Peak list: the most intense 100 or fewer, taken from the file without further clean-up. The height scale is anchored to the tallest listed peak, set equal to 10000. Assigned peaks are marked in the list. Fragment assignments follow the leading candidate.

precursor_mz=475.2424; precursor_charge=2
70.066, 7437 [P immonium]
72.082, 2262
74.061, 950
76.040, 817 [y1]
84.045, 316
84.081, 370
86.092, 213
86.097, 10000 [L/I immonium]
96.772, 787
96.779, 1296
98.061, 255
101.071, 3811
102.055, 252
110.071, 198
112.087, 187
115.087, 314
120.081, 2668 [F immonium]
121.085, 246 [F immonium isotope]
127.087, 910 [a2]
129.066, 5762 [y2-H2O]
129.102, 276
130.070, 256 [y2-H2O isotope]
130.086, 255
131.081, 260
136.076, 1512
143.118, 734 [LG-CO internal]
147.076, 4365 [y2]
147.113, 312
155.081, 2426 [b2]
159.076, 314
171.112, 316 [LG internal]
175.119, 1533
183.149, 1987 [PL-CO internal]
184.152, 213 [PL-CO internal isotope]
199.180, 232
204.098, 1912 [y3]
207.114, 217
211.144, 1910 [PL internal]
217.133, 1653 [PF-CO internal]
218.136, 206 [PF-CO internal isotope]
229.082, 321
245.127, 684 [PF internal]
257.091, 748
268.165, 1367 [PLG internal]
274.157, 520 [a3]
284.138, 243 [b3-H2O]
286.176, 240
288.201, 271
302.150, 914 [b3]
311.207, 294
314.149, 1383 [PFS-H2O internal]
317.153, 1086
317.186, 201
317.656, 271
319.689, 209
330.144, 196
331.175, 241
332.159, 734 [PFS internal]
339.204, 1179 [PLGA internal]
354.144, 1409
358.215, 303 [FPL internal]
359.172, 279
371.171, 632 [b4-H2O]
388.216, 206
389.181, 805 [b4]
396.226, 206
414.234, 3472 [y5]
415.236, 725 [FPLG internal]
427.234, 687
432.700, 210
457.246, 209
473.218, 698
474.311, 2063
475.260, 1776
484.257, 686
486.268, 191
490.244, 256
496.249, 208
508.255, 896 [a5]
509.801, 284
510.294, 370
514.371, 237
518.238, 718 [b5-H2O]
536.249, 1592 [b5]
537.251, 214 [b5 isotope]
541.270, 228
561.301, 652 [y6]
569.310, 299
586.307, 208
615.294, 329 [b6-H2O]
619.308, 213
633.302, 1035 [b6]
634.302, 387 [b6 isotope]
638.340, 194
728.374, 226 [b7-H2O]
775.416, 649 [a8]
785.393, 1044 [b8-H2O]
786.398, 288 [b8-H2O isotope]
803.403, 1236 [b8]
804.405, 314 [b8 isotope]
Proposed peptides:
* GPFSFPLGAG	secure
Mods: none
Precursor mass error: -0.3 ppm
Explained intensity: 68%
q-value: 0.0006
Neutral mass: 948.470 Da
Order not shown by the fragments: G1-P2

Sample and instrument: The sample: organism: Synechococcus; treatment: cyanophage infection. Proteolysis: trypsin. Setup: Q Exactive, HCD.